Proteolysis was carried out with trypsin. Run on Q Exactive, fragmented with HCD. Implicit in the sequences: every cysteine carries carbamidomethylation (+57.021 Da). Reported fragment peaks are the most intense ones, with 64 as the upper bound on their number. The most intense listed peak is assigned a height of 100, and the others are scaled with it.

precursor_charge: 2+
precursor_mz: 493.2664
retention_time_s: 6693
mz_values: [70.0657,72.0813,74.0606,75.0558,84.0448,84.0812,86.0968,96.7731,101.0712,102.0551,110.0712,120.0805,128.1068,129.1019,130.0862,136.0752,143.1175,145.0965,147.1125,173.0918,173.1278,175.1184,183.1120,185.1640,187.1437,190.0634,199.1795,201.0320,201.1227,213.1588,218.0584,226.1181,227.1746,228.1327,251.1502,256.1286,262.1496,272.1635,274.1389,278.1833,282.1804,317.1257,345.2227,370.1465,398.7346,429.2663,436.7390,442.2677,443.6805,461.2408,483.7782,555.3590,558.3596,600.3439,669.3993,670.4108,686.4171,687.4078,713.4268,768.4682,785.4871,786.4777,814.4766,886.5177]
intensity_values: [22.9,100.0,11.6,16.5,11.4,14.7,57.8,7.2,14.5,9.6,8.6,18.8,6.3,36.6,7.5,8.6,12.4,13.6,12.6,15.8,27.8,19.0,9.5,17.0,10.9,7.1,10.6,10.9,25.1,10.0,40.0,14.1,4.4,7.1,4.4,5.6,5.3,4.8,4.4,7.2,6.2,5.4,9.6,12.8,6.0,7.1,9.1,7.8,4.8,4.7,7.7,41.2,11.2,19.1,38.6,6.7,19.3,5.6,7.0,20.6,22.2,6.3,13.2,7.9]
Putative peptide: GCVNPIGIR
Conf.: 99%
Modified residues: only the fixed ones
Elemental formula: C41H72N14O12S
Calculated monoisotopic mass: 984.5175 Da
Mass error: +0.8 ppm
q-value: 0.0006
Precursor neutral mass: 984.518 Da
Order not shown by the fragments: G1-C2, P5-I6, G7-I8
Interpreted peaks: imm(P) at 70.0657, imm(V) at 72.0813, imm(L/I) at 86.0968, y1 at 175.1184, a2 at 190.0634, b2 at 218.0584, y5++ at 278.1833, b3 at 317.1257, y3 at 345.2227, y5 at 555.3590, y6 at 669.3993, y7 at 768.4682